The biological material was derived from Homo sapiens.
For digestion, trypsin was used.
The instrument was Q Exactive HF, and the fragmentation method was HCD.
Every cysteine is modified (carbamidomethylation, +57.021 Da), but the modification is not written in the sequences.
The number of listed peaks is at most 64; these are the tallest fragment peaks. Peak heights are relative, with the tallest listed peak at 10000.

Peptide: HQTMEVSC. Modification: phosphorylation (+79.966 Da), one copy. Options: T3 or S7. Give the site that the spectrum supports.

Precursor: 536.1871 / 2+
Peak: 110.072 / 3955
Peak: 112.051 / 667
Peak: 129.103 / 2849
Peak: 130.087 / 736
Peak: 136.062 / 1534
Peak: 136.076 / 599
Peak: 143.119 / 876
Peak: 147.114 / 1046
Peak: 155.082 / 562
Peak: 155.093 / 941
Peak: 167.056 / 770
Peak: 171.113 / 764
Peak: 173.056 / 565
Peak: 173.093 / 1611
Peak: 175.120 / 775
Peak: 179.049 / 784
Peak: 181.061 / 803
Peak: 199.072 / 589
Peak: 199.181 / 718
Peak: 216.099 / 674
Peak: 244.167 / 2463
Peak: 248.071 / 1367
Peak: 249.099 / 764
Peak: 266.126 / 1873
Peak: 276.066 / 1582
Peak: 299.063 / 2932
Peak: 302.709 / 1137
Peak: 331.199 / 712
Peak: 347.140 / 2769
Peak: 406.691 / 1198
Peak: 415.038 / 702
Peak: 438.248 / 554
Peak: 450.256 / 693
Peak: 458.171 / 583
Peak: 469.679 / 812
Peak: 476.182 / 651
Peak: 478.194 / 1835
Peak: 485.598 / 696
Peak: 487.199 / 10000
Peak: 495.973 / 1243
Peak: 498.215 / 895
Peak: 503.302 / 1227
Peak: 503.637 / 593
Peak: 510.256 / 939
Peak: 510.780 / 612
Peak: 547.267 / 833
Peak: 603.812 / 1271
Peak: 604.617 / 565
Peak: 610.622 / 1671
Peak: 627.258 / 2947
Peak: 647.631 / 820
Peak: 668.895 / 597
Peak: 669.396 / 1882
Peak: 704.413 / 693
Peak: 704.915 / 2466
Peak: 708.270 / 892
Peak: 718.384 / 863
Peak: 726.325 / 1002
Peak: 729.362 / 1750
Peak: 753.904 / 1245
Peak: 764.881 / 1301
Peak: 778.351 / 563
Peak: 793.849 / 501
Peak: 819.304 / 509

Modified at S7: HQTMEVS(+79.97)C. With the modification on S7 there is a fit to b(4) at 498.215, b(5) at 627.258 and b(6) at 726.325; with it on T3 there is not.

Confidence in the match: firm, 99%
Fragment ions: 110.072 H immonium, 179.049 y(1), 248.071 y(2)-H3PO4, 249.099 b(2)-NH3, 266.126 b(2), 347.140 y(3)-H3PO4, 476.182 y(4)-H3PO4, 487.199 parent-H3PO4²⁺, 498.215 b(4), 627.258 b(5), 708.270 y(6)-H3PO4, 726.325 b(6)